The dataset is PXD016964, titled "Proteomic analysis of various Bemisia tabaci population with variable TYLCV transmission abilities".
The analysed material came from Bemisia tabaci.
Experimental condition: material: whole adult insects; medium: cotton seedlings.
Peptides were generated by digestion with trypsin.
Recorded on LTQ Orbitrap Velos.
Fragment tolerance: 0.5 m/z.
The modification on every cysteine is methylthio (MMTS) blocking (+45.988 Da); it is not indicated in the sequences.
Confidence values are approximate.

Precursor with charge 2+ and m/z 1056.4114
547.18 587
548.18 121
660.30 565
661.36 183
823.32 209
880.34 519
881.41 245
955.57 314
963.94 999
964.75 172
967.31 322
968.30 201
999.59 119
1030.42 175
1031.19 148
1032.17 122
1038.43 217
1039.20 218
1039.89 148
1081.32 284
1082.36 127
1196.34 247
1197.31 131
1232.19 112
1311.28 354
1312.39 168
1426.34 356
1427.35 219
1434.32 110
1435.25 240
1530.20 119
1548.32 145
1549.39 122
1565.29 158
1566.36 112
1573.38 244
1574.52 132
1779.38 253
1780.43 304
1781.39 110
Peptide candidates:
1. NAFGCFDDDNSGYINEER (prob. 0.99)
Modifications: only the fixed ones | Backbone bonds with an ion: 13 of 17 | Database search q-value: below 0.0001 | From protein: EF-hand domain-containing protein (BEMITA_LOCUS3153, A0A9P0A4A9) | Residues: 107-124 | Taxon: Bemisia tabaci | Observed mass: 2110.808 Da
Ion assignments: 547.18 -> y4 | 548.18 -> y4 isotope | 660.30 -> y5 | 661.36 -> y5 isotope | 823.32 -> y6 | 880.34 -> y7 | 881.41 -> y7 isotope | 963.94 -> y16^2 | 967.31 -> y8 | 968.30 -> y8 isotope | 999.59 -> y17^2 | 1081.32 -> y9 | 1082.36 -> y9 isotope | 1196.34 -> y10 | 1197.31 -> y10 isotope | 1232.19 -> b11 | 1311.28 -> y11 | 1312.39 -> y11 isotope | 1426.34 -> y12 | 1427.35 -> y12 isotope | 1434.32 -> b13-H2O | 1435.25 -> b13-NH3 | 1548.32 -> b14-NH3 | 1549.39 -> b14-NH3 isotope | 1565.29 -> b14 | 1566.36 -> b14 isotope | 1573.38 -> y13 | 1574.52 -> y13 isotope | 1779.38 -> y15